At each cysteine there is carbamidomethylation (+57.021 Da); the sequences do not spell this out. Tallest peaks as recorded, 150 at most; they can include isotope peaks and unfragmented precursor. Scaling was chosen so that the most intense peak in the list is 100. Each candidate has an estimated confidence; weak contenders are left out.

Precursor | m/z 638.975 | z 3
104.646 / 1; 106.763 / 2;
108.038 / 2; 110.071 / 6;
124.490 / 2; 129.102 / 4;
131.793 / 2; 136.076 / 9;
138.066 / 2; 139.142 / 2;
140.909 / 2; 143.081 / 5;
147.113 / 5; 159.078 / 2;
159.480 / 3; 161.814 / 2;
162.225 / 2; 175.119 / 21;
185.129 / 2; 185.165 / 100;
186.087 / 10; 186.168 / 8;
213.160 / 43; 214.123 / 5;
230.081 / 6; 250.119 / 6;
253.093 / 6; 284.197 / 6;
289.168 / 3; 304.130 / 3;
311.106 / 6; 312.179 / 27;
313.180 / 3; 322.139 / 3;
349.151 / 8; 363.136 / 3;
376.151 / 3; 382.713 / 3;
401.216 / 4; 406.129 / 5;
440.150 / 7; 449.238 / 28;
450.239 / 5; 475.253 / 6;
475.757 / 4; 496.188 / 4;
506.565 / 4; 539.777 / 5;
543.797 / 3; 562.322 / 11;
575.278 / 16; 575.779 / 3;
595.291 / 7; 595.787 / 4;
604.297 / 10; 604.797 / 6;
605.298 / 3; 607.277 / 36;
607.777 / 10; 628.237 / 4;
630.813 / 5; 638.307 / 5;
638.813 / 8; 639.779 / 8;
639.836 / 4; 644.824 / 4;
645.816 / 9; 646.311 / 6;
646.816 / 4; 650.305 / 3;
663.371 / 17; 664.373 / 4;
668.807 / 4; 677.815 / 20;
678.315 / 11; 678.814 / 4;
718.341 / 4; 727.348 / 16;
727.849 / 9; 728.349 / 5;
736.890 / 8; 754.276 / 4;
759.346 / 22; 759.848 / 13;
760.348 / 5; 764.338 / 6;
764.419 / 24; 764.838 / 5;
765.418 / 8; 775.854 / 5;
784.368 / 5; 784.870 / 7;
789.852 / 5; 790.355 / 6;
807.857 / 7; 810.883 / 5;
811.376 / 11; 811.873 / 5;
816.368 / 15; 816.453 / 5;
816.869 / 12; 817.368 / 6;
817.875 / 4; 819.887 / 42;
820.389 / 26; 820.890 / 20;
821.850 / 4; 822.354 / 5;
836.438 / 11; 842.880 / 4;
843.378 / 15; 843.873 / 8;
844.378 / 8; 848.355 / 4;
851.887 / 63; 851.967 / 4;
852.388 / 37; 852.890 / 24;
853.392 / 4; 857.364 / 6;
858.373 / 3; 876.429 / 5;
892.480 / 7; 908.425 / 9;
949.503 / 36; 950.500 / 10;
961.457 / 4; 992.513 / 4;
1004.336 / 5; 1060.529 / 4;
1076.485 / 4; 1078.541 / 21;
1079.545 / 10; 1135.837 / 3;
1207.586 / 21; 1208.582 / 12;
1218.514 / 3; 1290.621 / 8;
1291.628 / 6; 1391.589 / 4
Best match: VIANYM(ox)EEGQTTLHHR
ID confidence: high
Other candidates: nothing close
Molecular formula: C81H127N25O27S | Monoisotopic mass: 1913.9054 Da | Bonds covered: 15 of 15 | Order not shown by the fragments: none
Labelled peaks: 110.071 immonium H | 136.076 immonium Y | 175.119 y1 | 185.129 int IA | 185.165 a2 | 186.087 int AN | 186.168 a2 isotope | 213.160 b2 | 284.197 b3 | 311.106 int YM(ox) | 312.179 y2 | 313.180 y2 isotope | 349.151 int ANY | 382.713 y6^2 | 406.129 int M(ox)EE | 440.150 int YM(ox)E | 449.238 y3 | 450.239 y3 isotope | 475.253 y8^2 | 475.757 y8^2 isotope | 496.188 int ANYM(ox) | 539.777 y9^2 | 562.322 y4 | 595.291 y10-H2O^2 | 595.787 y10-H2O^2 isotope | 604.297 y10^2 | 604.797 y10^2 isotope | 605.298 y10^2 2nd isotope | 645.816 y11-CH4SO^2 | 663.371 y5 | 664.373 y5 isotope | 668.807 y11-H2O^2 | 677.815 y11^2 | 678.315 y11^2 isotope | 678.814 y11^2 2nd isotope | 727.348 y12-CH4SO^2 | 727.849 y12-CH4SO^2 isotope | 728.349 y12-CH4SO^2 2nd isotope | 759.346 y12^2 | 759.848 y12^2 isotope | 760.348 y12^2 2nd isotope | 764.419 y6 | 765.418 y6 isotope | 784.368 y13-CH4SO^2 | 784.870 y13-CH4SO^2 isotope | 807.857 y13-NH3^2 | 816.368 y13^2 | 816.869 y13^2 isotope | 817.368 y13^2 2nd isotope | 817.875 y13^2 3rd isotope | 819.887 y14-CH4SO^2 | 820.389 y14-CH4SO^2 isotope | 820.890 y14-CH4SO^2 2nd isotope | 842.880 y14-H2O^2 | 843.378 y14-NH3^2 | 843.873 y14-NH3^2 isotope | 844.378 y14-NH3^2 2nd isotope | 851.887 y14^2 | 852.388 y14^2 isotope | 852.890 y14^2 2nd isotope | 853.392 y14^2 3rd isotope | 876.429 y15-CH4SO^2 | 892.480 y7 | 908.425 y15^2 | 949.503 y8 | 950.500 y8 isotope | 1060.529 y9-H2O | 1078.541 y9 | 1079.545 y9 isotope | 1207.586 y10 | 1208.582 y10 isotope | 1290.621 y11-CH4SO | 1291.628 y11-CH4SO isotope

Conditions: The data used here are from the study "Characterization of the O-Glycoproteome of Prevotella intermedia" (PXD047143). Sample species: Prevotella intermedia ATCC 25611 = DSM 20706. Sample details: strain: ATCC 25611. Digest: trypsin. These spectra were measured on Orbitrap Fusion Lumos.